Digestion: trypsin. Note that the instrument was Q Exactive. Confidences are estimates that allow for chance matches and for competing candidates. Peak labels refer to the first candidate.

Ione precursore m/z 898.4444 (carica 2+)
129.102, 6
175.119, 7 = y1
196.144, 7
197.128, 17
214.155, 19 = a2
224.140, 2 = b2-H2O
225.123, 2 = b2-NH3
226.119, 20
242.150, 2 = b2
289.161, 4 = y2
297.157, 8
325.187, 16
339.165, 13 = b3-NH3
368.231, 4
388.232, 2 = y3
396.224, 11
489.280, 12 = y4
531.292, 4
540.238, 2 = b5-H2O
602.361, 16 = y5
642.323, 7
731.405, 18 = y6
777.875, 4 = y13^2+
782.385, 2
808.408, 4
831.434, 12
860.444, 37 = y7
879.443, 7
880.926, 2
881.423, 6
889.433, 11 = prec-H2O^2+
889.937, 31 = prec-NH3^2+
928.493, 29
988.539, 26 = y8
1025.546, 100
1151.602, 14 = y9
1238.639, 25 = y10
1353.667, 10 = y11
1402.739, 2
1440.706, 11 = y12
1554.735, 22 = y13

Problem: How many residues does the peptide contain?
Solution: A total of 15 residues.

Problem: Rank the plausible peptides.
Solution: QLNSDSYKEELTVNR
Estimated confidence: firm

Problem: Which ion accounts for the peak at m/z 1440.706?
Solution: The peak at m/z 1440.706 is the ion y12, which here means the last 12 residues (SDSYKEELTVNR), charge 1+.

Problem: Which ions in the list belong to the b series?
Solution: b2.